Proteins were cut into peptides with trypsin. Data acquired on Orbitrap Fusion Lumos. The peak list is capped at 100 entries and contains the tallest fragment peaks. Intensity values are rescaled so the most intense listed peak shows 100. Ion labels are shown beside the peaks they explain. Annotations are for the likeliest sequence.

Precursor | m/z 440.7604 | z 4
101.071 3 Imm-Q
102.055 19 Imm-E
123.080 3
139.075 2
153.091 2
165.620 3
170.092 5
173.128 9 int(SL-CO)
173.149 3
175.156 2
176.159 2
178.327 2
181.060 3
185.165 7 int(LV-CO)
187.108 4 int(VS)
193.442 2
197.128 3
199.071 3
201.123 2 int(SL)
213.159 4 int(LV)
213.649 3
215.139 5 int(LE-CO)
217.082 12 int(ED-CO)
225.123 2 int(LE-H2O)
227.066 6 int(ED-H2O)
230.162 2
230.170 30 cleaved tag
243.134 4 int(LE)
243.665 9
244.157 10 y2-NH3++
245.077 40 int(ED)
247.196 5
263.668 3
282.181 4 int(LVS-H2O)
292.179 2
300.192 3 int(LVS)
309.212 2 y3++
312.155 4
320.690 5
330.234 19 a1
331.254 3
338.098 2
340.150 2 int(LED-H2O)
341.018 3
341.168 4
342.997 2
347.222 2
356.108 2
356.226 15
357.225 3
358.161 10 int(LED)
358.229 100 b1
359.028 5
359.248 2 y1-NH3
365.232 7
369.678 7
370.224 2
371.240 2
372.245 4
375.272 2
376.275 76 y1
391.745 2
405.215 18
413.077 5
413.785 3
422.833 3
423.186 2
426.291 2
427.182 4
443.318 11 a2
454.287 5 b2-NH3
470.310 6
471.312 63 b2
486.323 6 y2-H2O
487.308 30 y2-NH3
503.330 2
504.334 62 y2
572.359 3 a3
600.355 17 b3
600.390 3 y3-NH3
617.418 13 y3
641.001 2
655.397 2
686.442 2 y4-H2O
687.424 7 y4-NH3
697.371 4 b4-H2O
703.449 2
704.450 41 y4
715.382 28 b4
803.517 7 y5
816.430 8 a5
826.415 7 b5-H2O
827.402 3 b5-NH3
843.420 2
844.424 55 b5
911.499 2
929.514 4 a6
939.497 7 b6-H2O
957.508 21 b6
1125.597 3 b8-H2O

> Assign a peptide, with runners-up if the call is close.
(+229.16)-QLEDELVSLQK(+229.16) [near certain, 99%]